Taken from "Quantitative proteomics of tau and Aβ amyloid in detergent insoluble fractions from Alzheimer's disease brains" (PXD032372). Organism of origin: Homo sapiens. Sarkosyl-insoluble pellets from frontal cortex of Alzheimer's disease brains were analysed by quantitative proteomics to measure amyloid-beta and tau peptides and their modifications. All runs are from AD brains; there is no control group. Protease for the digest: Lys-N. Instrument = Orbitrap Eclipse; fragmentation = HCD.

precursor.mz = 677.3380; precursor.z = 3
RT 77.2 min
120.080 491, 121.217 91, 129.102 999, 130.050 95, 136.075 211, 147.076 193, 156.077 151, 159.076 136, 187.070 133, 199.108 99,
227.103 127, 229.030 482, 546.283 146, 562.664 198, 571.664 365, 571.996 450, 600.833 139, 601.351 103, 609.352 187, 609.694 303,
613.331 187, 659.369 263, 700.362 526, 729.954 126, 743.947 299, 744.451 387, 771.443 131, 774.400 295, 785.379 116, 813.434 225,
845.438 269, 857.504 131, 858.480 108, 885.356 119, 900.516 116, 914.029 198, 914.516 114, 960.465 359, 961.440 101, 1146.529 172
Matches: {"KAEAAASALADADADLEERL": "90%"}
PTMs: none; Matched intensity: 22%; Cleavages seen: 7 of 19; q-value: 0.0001; Protein match: Charged multivesicular body protein 2a (CHMP2A, O43633); Position in protein: 197-216; Observed mass: 2028.992 Da; Order not shown by the fragments: K1-A8, L9-A10, D11-A12, E17-L20
Peak assignments:
546.283 y4
659.369 y5
700.362 b8
774.400 y6
845.438 y7
960.465 y8
1146.529 y10